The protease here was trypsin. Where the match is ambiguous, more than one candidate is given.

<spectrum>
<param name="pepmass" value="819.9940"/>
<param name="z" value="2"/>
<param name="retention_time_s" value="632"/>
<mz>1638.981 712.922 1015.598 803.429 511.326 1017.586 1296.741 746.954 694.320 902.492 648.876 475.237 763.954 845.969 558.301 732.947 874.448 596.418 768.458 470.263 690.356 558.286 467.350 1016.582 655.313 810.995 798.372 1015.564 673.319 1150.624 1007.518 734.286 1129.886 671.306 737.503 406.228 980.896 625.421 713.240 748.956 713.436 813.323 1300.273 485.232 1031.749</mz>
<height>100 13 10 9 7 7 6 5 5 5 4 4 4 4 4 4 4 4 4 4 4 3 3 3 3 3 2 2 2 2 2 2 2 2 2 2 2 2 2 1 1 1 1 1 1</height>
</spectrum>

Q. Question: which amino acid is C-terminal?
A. K, lysine.

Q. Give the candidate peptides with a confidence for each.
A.
1. ITKPALLVLNQETAK: 99%

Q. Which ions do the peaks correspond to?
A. 803.429 -> y7; 902.492 -> y8; 1015.564 -> y9; 1296.741 -> y12; 648.876 -> y12 2+; 712.922 -> y13 2+; 511.326 -> b5; 737.503 -> b7; 746.954 -> b14 2+; 558.286 -> y5-H2O; 673.319 -> y6-NH3; 810.995 -> p-H2O 2+; 1638.981 -> p; 485.232 -> int LNQE